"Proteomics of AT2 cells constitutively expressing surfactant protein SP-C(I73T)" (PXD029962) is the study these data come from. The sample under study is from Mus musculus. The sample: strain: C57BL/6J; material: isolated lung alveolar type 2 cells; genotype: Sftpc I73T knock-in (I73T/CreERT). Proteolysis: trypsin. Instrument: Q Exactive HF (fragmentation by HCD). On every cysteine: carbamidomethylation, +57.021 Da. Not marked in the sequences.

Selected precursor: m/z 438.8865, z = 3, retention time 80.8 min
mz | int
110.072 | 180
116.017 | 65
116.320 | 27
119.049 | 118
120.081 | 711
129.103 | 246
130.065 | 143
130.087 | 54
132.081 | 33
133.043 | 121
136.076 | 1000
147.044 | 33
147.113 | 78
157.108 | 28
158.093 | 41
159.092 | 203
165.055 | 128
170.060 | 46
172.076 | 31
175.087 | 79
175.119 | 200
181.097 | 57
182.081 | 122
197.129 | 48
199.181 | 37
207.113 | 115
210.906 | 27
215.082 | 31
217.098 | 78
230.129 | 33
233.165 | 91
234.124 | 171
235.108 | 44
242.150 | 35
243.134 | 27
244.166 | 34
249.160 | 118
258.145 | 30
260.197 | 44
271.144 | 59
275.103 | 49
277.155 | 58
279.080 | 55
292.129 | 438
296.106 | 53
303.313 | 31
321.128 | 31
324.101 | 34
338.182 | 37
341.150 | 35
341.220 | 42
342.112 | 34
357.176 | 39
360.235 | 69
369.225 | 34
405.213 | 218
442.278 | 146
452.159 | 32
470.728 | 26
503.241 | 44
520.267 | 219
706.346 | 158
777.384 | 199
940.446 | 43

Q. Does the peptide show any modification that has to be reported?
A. Negative.

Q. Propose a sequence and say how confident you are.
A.
  NFLYAWCGKR	99%

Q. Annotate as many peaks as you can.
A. 136.08: imm Y, 120.08: imm F, 520.27: y4, 159.09: imm W, 175.12: y1, 777.38: y6, 234.12: a2, 706.35: y5, 133.04: imm C(cam), 249.16: int(LY-28), 207.11: int(YA-28), 360.24: y3, 277.16: int(LY), 235.11: int(YA), 503.24: y4-17, 940.45: y7, 158.09: y1-17, 157.11: y1-18, 470.73: y7(2+)

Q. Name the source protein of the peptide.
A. ATP-dependent RNA helicase A (Dhx9, O70133), residues 6 to 15.